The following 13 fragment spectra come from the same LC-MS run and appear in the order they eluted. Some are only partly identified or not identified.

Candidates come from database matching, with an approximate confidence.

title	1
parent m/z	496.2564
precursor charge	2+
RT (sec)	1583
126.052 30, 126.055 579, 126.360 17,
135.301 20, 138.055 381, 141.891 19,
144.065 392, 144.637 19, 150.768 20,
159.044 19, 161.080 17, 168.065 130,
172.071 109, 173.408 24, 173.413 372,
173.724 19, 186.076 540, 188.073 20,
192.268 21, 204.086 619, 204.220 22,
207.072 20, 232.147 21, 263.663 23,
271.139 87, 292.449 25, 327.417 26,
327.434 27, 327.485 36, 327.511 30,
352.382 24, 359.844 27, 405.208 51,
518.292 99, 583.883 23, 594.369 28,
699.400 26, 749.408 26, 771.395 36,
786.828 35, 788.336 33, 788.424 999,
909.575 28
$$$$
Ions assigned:
* 788.424 = Y0
* 204.086 = oxonium HexNAc
* 186.076 = oxonium HexNAc-H2O
* 144.065 = oxonium HexNAc fragment
* 138.055 = oxonium HexNAc fragment
* 168.065 = oxonium HexNAc-2H2O
* 172.071 = b2
* 518.292 = y5
* 271.139 = b3
* 405.208 = y4
Putative peptide: GNVLGNS(O-HexNAc1)K (90%)
Matched intensity: 67%; Backbone bonds with an ion: 3 of 7

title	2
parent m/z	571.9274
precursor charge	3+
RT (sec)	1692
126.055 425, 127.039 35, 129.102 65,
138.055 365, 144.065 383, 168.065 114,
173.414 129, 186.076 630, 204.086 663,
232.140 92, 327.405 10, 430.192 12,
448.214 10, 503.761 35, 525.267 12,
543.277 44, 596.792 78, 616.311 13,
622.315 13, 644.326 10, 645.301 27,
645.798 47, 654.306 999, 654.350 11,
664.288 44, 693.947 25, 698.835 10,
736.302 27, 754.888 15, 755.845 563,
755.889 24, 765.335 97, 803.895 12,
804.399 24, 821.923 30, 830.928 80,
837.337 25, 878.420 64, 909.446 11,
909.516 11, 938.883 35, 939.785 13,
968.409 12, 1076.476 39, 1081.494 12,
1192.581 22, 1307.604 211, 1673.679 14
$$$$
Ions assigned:
* 654.306 = Y0++
* 204.086 = oxonium HexNAc
* 186.076 = oxonium HexNAc-H2O
* 755.845 = Y1++
* 144.065 = oxonium HexNAc fragment
* 138.055 = oxonium HexNAc fragment
* 1307.604 = Y0
* 168.065 = oxonium HexNAc-2H2O
* 765.335 = y7
* 232.140 = y2
* 596.792 = y11++
* 878.420 = y8
* 543.277 = b5
* 664.288 = y6
* 1076.476 = b10
* 503.761 = y9++
* 1192.581 = y11
* 430.192 = b4
* 525.267 = b5-H2O
* 644.326 = b6
* 448.214 = y4
Putative peptide: DGEKLTSETDGR with O-linked sugar of composition HexNAc2 (+406.159 Da); the site is not settled (90%)

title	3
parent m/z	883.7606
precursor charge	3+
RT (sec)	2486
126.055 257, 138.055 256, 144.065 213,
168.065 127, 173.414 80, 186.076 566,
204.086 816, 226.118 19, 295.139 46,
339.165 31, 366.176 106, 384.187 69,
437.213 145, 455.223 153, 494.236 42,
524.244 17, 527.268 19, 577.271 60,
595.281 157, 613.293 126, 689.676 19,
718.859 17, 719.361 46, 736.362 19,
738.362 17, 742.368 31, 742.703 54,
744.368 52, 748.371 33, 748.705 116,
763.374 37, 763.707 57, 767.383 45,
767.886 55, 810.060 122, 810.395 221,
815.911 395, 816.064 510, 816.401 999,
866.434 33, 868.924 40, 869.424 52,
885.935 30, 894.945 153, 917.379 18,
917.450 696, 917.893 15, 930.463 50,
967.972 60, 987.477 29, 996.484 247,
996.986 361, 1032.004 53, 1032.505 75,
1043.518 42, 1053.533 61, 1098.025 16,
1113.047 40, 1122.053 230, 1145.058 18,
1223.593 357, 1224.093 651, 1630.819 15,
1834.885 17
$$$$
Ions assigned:
* 816.401 = Y1+++ 13C
* 204.086 = oxonium HexNAc
* 1224.093 = Y1++ 13C
* 186.076 = oxonium HexNAc-H2O
* 816.064 = Y1+++
* 815.911 = y15++
* 1223.593 = Y1++
* 138.055 = oxonium HexNAc fragment
* 1122.053 = Y0++
* 144.065 = oxonium HexNAc fragment
* 595.281 = b8-H2O
* 894.945 = y17++
* 455.223 = b6
* 437.213 = b6-H2O
* 168.065 = oxonium HexNAc-2H2O
* 613.293 = b8
* 1032.505 = b12
* 384.187 = b5
* 1053.533 = y9
* 767.886 = y14++ 13C
* 869.424 = b19-H2O++
* 930.463 = y18++
* 295.139 = b4-H2O
* 767.383 = y14++
* 494.236 = b7-H2O
* 866.434 = y16++
* 885.935 = y17-H2O++
* 527.268 = y9++
* 226.118 = int. PQ
* 718.859 = y13++
* 1630.819 = y15
Putative peptide: ASGPAAGTPPPQSAPPKENPSER, carrying O-linked sugar of composition HexNAc2 (+406.159 Da) at an undetermined site (90%)

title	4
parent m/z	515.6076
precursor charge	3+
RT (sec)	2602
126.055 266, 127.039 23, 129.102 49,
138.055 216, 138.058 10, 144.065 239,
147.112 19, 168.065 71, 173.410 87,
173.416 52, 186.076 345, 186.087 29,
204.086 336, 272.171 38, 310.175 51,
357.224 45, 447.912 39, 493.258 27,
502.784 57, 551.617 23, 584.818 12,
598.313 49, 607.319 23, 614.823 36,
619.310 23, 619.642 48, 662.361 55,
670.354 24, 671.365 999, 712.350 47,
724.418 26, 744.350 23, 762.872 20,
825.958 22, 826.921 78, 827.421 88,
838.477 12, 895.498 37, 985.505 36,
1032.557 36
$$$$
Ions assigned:
* 671.365 = Y0++
* 186.076 = oxonium HexNAc-H2O
* 204.086 = oxonium HexNAc
* 144.065 = oxonium HexNAc fragment
* 138.055 = oxonium HexNAc fragment
* 168.065 = oxonium HexNAc-2H2O
* 310.175 = y2
* 129.102 = y1-H2O
* 598.313 = b11++
* 357.224 = b3
* 447.912 = Y0+++
* 895.498 = b9
* 614.823 = y11++
* 1032.557 = b10
* 985.505 = y9
* 493.258 = y9++
* 147.112 = y1
* 838.477 = b8
Putative peptide: ISRPPTSVGHYK + O-linked sugar of composition HexNAc1 (+203.079 Da) (site open) (90%)

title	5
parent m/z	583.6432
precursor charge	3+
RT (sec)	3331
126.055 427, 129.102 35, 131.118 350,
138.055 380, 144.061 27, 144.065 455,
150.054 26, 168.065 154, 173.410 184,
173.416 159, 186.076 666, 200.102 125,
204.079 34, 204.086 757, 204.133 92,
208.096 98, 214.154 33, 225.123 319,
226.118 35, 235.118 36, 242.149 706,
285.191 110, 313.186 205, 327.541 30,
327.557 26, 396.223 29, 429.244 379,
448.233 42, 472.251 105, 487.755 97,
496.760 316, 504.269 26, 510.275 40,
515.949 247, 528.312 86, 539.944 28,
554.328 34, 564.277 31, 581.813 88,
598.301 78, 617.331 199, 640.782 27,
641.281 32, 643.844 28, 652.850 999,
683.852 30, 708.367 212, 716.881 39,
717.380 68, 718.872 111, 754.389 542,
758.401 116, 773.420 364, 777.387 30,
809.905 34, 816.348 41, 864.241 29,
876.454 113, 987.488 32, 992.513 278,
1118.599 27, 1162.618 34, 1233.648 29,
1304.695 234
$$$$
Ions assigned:
* 652.850 = y13++
* 204.086 = oxonium HexNAc
* 242.149 = b2
* 186.076 = oxonium HexNAc-H2O
* 144.065 = oxonium HexNAc fragment
* 138.055 = oxonium HexNAc fragment
* 429.244 = y4
* 773.420 = Y0++
* 225.123 = b2-NH3
* 496.760 = y9++
* 992.513 = y9
* 515.949 = Y0+++
* 1304.695 = y13
* 708.367 = y14-NH3++
* 313.186 = b3
* 617.331 = y12++
* 168.065 = oxonium HexNAc-2H2O
* 200.102 = int. QA
* 758.401 = y7
* 285.191 = a3
* 487.755 = y9-H2O++
* 204.133 = y2
* 581.813 = y11++
* 528.312 = y5
* 717.380 = y14++ 13C
* 448.233 = y8++
* 716.881 = y14++
* 235.118 = int. PH
* 226.118 = int. PQ
* 129.102 = y1-H2O
* 1162.618 = y11
* 554.328 = b6
* 214.154 = a2
* 564.277 = int. PHTEV
* 1233.648 = y12
* 643.844 = y13-H2O++
Putative peptide: LQAAGLPHT(O-HexNAc1)EVPQGK (90%)
Matched intensity: 75%; Backbone bonds with an ion: 10 of 14

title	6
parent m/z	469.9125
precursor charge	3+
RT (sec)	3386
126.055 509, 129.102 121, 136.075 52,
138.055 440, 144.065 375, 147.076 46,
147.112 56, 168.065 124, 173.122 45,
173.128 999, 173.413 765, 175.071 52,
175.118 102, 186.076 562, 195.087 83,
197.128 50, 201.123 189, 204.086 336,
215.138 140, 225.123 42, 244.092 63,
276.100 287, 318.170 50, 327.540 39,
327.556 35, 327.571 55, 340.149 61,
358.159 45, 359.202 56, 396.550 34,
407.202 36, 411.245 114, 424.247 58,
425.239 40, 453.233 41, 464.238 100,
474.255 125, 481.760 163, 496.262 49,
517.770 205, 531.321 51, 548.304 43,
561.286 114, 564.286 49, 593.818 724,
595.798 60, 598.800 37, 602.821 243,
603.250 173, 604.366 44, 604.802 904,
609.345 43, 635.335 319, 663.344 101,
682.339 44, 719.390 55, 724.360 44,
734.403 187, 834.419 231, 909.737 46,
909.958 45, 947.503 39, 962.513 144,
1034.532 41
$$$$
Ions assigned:
* 186.076 = oxonium HexNAc-H2O
* 138.055 = oxonium HexNAc fragment
* 144.065 = oxonium HexNAc fragment
* 204.086 = oxonium HexNAc
* 635.335 = y5
* 602.821 = Y0++
* 734.403 = y6
* 481.760 = y8++
* 962.513 = y8
* 215.138 = a2
* 168.065 = oxonium HexNAc-2H2O
* 411.245 = y3
* 175.118 = y1
* 340.149 = b3-H2O
* 424.247 = y7++
* 359.202 = y9+++
* 318.170 = y5++
* 358.159 = b3
* 548.304 = y4
* 225.123 = b2-H2O
* 453.233 = b4-H2O
Putative peptide: ELDLVS(O-HexNAc1)HHVR (90%)
Matched intensity: 35%; Backbone bonds with an ion: 8 of 9

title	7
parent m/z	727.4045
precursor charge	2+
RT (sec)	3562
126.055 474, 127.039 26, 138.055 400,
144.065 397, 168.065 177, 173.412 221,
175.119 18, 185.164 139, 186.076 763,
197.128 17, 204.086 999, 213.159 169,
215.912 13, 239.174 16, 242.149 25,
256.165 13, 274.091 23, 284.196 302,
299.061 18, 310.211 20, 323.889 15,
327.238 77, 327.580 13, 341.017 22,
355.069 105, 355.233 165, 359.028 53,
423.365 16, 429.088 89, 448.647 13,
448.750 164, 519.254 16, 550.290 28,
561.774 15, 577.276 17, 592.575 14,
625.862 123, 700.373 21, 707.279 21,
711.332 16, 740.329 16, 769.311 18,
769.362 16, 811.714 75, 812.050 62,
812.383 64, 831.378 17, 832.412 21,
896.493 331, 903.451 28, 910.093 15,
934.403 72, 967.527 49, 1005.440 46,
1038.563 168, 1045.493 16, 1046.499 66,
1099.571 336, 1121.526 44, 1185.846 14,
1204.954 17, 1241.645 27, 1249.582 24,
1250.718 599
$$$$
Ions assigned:
* 204.086 = oxonium HexNAc
* 186.076 = oxonium HexNAc-H2O
* 1250.718 = Y0
* 138.055 = oxonium HexNAc fragment
* 144.065 = oxonium HexNAc fragment
* 896.493 = y9
* 284.196 = b3
* 168.065 = oxonium HexNAc-2H2O
* 213.159 = b2
* 1038.563 = y11
* 355.233 = b4
* 448.750 = y9++
* 185.164 = a2
* 625.862 = Y0++
* 327.238 = a4
* 967.527 = y10
* 242.149 = int. VAA
* 700.373 = y7
* 175.119 = y1
* 197.128 = int. PV
Putative peptide: LVAAPVAT(O-HexNAc1)ANPAR (90%)
Matched intensity: 69%; Backbone bonds with an ion: 5 of 12

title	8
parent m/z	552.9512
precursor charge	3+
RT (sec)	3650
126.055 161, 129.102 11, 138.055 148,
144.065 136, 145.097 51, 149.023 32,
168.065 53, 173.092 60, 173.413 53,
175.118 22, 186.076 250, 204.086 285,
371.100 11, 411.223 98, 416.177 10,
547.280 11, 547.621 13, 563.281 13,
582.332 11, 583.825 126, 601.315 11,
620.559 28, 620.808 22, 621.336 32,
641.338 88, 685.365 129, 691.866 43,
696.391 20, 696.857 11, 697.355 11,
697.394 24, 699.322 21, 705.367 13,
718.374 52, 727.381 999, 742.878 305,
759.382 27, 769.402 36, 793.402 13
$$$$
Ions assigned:
* 727.381 = Y0++
* 204.086 = oxonium HexNAc
* 186.076 = oxonium HexNAc-H2O
* 138.055 = oxonium HexNAc fragment
* 144.065 = oxonium HexNAc fragment
* 685.365 = b7
* 583.825 = y11++
* 641.338 = y12++
* 173.092 = b2
* 168.065 = oxonium HexNAc-2H2O
* 145.097 = a2
* 691.866 = y13++
* 769.402 = y7
* 175.118 = y1
* 547.280 = b11-H2O++
* 416.177 = b5
Putative peptide: ATDGALRPMPTAPR plus O-linked sugar of composition HexNAc1 (+203.079 Da), site not determined (90%)

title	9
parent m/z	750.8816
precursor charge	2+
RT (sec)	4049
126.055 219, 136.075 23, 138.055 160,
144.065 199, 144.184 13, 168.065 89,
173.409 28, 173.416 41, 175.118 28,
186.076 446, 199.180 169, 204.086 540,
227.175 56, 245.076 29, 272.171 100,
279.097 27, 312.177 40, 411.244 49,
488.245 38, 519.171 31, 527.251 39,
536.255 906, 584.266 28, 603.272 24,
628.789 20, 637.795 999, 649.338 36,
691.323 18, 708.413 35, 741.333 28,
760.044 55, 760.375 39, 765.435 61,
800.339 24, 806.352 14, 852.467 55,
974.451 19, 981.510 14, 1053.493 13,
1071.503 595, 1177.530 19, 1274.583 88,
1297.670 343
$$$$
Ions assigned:
* 536.255 = y10++
* 1071.503 = y10
* 204.086 = oxonium HexNAc
* 186.076 = oxonium HexNAc-H2O
* 1297.670 = Y0
* 144.065 = oxonium HexNAc fragment
* 199.180 = a2
* 138.055 = oxonium HexNAc fragment
* 272.171 = y2
* 168.065 = oxonium HexNAc-2H2O
* 227.175 = b2
* 527.251 = y10-H2O++
* 488.245 = y4
* 649.338 = Y0++
* 175.118 = y1
* 584.266 = int. PGSNLD
* 603.272 = y5
* 974.451 = y9
* 1053.493 = y10-H2O
Putative peptide: LIPGSNLDSEPR + O-linked sugar of composition HexNAc1 (+203.079 Da) (site open) (90%)

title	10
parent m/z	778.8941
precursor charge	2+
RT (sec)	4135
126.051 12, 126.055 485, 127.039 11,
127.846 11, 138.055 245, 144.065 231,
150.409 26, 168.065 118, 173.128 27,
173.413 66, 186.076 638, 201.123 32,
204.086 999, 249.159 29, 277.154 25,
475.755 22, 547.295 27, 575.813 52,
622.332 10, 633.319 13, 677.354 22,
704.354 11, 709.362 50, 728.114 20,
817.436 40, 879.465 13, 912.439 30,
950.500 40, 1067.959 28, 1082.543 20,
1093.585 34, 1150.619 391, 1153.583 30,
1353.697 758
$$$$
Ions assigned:
* 204.086 = oxonium HexNAc
* 1353.697 = Y1
* 186.076 = oxonium HexNAc-H2O
* 1150.619 = Y0
* 138.055 = oxonium HexNAc fragment
* 144.065 = oxonium HexNAc fragment
* 168.065 = oxonium HexNAc-2H2O
* 575.813 = Y0++
* 709.362 = y6
* 950.500 = y9
* 201.123 = b2
* 173.128 = a2
* 475.755 = y9++
* 677.354 = Y1++
* 879.465 = y8
* 622.332 = y5
Putative peptide: SIAGISYGQVR with O-linked sugar of composition HexNAc2 (+406.159 Da); the site is not settled (90%)

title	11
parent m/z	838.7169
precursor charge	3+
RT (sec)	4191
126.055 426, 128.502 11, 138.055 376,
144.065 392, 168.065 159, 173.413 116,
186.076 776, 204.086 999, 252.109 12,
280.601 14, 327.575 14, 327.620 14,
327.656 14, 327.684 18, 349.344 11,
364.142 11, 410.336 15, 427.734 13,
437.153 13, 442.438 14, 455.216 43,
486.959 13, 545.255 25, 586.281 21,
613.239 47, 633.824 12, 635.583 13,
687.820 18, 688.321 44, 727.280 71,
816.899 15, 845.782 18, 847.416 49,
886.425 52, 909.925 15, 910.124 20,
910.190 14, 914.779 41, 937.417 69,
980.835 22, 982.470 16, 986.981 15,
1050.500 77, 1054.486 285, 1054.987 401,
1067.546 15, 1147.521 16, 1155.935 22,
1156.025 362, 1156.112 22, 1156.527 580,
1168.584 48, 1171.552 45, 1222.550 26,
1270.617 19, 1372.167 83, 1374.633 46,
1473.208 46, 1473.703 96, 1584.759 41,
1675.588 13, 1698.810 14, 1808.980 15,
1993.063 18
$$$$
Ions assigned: none made
Putative peptide: unassigned

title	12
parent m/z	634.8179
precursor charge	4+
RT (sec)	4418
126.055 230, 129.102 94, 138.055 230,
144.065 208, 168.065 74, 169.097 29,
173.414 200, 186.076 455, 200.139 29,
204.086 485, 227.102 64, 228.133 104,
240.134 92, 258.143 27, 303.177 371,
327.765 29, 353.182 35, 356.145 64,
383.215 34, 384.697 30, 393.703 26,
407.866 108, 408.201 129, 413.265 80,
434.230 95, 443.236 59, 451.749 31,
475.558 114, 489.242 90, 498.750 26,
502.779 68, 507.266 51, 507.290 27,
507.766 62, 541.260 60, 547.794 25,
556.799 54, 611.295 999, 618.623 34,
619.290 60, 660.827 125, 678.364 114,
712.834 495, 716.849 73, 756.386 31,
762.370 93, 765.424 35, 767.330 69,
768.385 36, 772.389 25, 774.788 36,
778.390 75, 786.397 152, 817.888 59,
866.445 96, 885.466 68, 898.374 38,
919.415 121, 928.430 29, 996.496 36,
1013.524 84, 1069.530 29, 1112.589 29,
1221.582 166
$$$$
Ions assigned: none made
Putative peptide: unknown

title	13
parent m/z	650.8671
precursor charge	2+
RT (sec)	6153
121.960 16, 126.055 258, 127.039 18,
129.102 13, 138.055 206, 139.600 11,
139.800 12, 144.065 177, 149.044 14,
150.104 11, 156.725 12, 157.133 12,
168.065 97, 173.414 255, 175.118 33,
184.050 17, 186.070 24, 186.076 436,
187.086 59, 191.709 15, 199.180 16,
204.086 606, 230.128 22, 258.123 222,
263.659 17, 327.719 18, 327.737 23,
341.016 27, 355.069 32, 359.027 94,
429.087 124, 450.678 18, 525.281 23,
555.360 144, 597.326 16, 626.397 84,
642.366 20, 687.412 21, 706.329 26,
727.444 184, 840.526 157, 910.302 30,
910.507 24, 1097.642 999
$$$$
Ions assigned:
* 1097.642 = Y0
* 204.086 = oxonium HexNAc
* 186.076 = oxonium HexNAc-H2O
* 258.123 = b2
* 138.055 = oxonium HexNAc fragment
* 727.444 = y7
* 144.065 = oxonium HexNAc fragment
* 840.526 = y8
* 555.360 = y5
* 168.065 = oxonium HexNAc-2H2O
* 626.397 = y6
* 175.118 = y1
* 525.281 = b5-H2O
* 230.128 = a2
Putative peptide: AWIT(O-HexNAc1)APVALR (90%)
Matched intensity: 73%; Backbone bonds with an ion: 5 of 9

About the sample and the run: Sample source (organism): Homo sapiens. Method development for quantitative O-glycoproteomics using data-independent acquisition with a spectral library of core1 O-glycopeptides built from cell lines and human serum. Recorded for this sample: material: cells; extract: tryptic digest, VVA lectin enrichment (Tn glycopeptides). For digestion, trypsin was used. Instrument: Orbitrap Fusion, HCD.